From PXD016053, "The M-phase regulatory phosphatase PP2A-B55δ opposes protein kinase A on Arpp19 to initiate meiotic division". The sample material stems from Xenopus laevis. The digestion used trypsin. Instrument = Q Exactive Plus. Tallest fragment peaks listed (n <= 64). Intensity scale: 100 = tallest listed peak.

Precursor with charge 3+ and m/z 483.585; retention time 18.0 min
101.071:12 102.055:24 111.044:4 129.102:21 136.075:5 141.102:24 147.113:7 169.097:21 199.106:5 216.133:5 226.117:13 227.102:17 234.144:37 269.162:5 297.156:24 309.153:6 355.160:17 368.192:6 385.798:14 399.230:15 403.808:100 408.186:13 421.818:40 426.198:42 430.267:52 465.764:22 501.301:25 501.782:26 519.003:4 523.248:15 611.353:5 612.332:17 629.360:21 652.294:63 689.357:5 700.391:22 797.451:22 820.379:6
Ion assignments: y1 +K at 147.113 | y2 +S at 234.144 | y4 +PV at 430.267 | y5 +A at 501.301 | y6 +Q at 629.360 | y7 +A at 700.391 | y8 +P at 797.451 | y8^2+ at 399.230 | y14^2+ at 689.357 | b2 +AP at 169.097 | b3 +G at 226.117 | b4 +A at 297.156 | b5 +E at 426.198 | b6 +P at 523.248 | b7 +E at 652.294 | b9 +PA at 820.379 | y1-18 at 129.102 | y2-18 at 216.133 | y6-18 at 611.353 | y6-17 at 612.332 | b5-18 at 408.186 | a2 at 141.102 | a4 at 269.162 | int. EP-28 at 199.106 | int. EP at 227.102 | int. PGAE at 355.160 | int. PAQA at 368.192 | imm(Q) at 101.071 | imm(E) at 102.055
Peptide call: APGAEPEPAQAPVSK
Estimated probability: 99%
Modified residues: none; Chemical formula: C63H101N17O22; Calculated monoisotopic mass: 1447.7307 Da; Matched intensity: 72%